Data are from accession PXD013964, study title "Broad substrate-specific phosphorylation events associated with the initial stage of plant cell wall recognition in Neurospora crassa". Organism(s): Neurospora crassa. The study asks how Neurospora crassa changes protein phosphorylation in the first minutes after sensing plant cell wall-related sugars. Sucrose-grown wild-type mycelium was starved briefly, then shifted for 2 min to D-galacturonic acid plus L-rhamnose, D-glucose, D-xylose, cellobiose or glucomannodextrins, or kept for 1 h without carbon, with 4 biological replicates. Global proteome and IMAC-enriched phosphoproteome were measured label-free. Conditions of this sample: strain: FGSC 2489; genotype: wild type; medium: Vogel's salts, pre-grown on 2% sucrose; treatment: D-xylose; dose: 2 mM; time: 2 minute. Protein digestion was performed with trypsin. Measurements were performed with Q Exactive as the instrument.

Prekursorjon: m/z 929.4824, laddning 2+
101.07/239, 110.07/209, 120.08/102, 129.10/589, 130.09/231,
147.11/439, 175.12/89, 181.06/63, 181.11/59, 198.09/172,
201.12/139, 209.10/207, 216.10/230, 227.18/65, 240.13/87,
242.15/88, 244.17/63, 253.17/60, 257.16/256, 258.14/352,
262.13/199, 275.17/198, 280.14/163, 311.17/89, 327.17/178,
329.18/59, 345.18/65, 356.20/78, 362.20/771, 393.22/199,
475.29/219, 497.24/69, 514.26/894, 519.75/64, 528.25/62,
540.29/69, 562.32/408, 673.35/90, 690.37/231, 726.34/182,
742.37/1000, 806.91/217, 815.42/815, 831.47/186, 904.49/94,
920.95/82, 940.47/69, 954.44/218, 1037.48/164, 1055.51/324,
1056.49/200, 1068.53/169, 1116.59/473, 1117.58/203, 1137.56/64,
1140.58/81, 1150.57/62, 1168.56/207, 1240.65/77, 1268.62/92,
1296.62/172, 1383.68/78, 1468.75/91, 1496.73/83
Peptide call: LDLREDPDTIQSLSQK (prob. 0.99)
Modified residues: none
Formula: C78H132N22O30
Explained intensity: 76%
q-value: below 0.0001
Protein's organism: Neurospora crassa
Order taken from the database: L1-D2, L3-D6, P7-D8
Interpreted peaks:
101.07/239 Imm-Q, 110.07/209 none, 120.08/102 none, 129.10/589 y1-H2O, 130.09/231 y1-NH3,
147.11/439 y1, 175.12/89 none, 181.06/63 none, 181.11/59 none, 198.09/172 internal-QS-H2O,
201.12/139 a2, 209.10/207 none, 216.10/230 internal-QS, 227.18/65 none, 240.13/87 none,
242.15/88 internal-IQ, 244.17/63 none, 253.17/60 none, 257.16/256 y2-H2O, 258.14/352 y2-NH3,
262.13/199 none, 275.17/198 y2, 280.14/163 none, 311.17/89 internal-IQS-H2O, 327.17/178 none,
329.18/59 internal-IQS, 345.18/65 y3-NH3, 356.20/78 none, 362.20/771 y3, 393.22/199 none,
475.29/219 y4, 497.24/69 none, 514.26/894 internal-DLRE, 519.75/64 b9-NH3++, 528.25/62 b9++,
540.29/69 none, 562.32/408 y5, 673.35/90 y6-NH3, 690.37/231 y6, 726.34/182 none,
742.37/1000 b6, 806.91/217 y14-NH3++, 815.42/815 y14++, 831.47/186 none, 904.49/94 y8,
920.95/82 precursor-NH3++, 940.47/69 none, 954.44/218 b8, 1037.48/164 b9-H2O, 1055.51/324 b9,
1056.49/200 none, 1068.53/169 none, 1116.59/473 y10, 1117.58/203 none, 1137.56/64 none,
1140.58/81 a10, 1150.57/62 b10-H2O, 1168.56/207 b10, 1240.65/77 none, 1268.62/92 none,
1296.62/172 b11, 1383.68/78 b12, 1468.75/91 a13, 1496.73/83 b13